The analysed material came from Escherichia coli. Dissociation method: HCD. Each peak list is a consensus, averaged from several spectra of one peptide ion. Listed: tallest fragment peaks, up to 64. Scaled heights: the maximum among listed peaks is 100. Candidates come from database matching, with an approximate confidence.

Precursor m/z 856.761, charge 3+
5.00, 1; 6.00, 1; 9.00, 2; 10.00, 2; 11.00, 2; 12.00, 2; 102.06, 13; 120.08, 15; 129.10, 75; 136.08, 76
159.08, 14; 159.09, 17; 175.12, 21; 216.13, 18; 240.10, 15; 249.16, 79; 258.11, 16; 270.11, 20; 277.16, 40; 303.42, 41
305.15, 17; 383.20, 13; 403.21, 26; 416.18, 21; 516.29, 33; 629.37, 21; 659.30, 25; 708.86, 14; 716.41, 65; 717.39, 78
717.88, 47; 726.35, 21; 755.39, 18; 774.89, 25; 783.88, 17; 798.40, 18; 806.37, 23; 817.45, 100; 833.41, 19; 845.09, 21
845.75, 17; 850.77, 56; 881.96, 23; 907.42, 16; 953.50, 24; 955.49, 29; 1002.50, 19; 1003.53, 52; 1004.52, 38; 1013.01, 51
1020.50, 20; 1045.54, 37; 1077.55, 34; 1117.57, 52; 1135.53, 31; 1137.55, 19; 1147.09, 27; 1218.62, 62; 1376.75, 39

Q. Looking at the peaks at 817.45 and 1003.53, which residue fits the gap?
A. The separation is 186.08, consistent with tryptophan (W) at residue mass 186.08.

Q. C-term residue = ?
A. R, arginine.

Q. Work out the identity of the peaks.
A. y1 +R 175.12, y4 +NGG 403.21, y5 +L 516.29, y6 +L 629.37, y7 +S 716.41, y8 +T 817.45, y9 +W 1003.53, y10 +N 1117.57, y11 +T 1218.62, y13^2+ +SK 717.39, y14^2+ +D 774.89, y16^2+ +TI 881.96, y17^2+ +F 955.49, y18^2+ +D 1013.01, b2 +AS 159.08, b4 +EQ 416.18, b6 +KD 659.30, b7 +F 806.37, b8 +T 907.42, b9 +I 1020.50, b10 +D 1135.53, b13^2+ +SKT 726.35, y13-NH3^2+ 708.86, b3-H2O 270.11, precursor-H2O^3+ 850.77, internal SK 216.13, internal EQ-H2O 240.10, internal EQ 258.11, immonium E 102.06, immonium F 120.08, immonium W 159.09, y13^2+ iso1 717.88, y9 iso1 1004.52

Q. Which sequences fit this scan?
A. ASEQKDFTIDSKTNWTSLLNGGR
Reliability: 99%
Other possibilities: n/a

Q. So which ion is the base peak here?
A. You are looking at y8 at m/z 817.45, which corresponds to the last 8 residues (TSLLNGGR), charge 1+.